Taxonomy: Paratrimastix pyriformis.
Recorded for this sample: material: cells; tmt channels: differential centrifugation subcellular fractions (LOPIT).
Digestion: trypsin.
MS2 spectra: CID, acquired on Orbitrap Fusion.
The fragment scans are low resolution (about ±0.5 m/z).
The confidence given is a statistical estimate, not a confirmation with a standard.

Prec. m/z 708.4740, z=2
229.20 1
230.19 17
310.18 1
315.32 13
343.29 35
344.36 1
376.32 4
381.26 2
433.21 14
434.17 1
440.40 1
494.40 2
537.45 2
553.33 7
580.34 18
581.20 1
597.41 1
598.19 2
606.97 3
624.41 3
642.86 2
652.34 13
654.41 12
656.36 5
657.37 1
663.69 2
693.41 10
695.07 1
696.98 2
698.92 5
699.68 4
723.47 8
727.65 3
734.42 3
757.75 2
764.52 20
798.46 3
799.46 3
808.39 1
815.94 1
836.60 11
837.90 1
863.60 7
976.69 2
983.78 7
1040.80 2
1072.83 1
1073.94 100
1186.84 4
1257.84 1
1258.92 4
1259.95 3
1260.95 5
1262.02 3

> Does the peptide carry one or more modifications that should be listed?
Yes. Modification(s): a TMT 6/10/11-plex tag on the N-terminus and a TMT 6/10/11-plex tag on K9.

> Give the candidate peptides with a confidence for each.
(+229.16)-LPLVALFGK(+229.16) (0.99)

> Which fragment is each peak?
376.32,y1
433.21,y2
580.34,y3
693.41,y4
764.52,y5
863.60,y6
1073.94,y8
537.45,y8^2
343.29,b1
553.33,b3
652.34,b4
723.47,b5
836.60,b6
983.78,b7
1040.80,b8
315.32,a1
624.41,a4
434.17,y2+i
581.20,y3+i

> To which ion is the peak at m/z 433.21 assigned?
The m/z 433.21 peak is y2, meaning the last 2 residues (GK), charge 1+.